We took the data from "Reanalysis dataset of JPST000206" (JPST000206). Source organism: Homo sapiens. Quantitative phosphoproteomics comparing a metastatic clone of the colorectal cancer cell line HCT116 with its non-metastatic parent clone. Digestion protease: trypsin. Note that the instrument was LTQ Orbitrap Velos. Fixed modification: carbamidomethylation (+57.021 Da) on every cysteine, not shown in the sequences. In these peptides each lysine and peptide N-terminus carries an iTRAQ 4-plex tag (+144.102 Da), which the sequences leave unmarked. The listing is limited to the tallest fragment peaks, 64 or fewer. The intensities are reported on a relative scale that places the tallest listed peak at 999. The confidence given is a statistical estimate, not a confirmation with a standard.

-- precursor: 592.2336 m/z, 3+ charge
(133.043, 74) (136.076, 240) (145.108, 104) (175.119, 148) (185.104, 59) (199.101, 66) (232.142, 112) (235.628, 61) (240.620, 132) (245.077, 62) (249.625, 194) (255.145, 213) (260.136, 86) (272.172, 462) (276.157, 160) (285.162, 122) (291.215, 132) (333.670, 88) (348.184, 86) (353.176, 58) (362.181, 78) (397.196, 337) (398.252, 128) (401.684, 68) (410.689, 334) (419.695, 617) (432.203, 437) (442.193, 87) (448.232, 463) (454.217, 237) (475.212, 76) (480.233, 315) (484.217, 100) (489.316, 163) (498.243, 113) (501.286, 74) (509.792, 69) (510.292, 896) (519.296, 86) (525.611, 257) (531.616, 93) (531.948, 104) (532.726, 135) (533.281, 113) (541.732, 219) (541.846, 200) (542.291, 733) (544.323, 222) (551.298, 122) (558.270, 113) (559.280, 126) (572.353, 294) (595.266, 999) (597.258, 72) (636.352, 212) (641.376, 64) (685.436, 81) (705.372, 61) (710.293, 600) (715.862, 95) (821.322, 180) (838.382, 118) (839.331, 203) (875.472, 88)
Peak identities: y1 175.12, y2 272.17, y3 432.20, y4 595.27, y5 710.29, y6 839.33, b1 260.14, b2 397.20, b2++ 199.10, b3 498.24, b3++ 249.63, y2-NH3 255.15, b3-H2O 480.23, b3-H2O++ 240.62, b5-H3PO4++ 333.67, b6-H3PO4++ 362.18, b7-H3PO4 838.38, b7-H3PO4++ 419.70, b8-H3PO4++ 484.22, b9-H3PO4++ 541.73, a1 232.14, internal-DE 245.08, immonium C(cam) 133.04, immonium Y 136.08, tag ion 145.11
Likeliest peptide: DHTVS(ph)GDEDYCPR (confidence 0.80); alternatively DHT(ph)VSGDEDYCPR (confidence 0.15)
Positional isomers that this scan does not fully resolve.
Species: Homo sapiens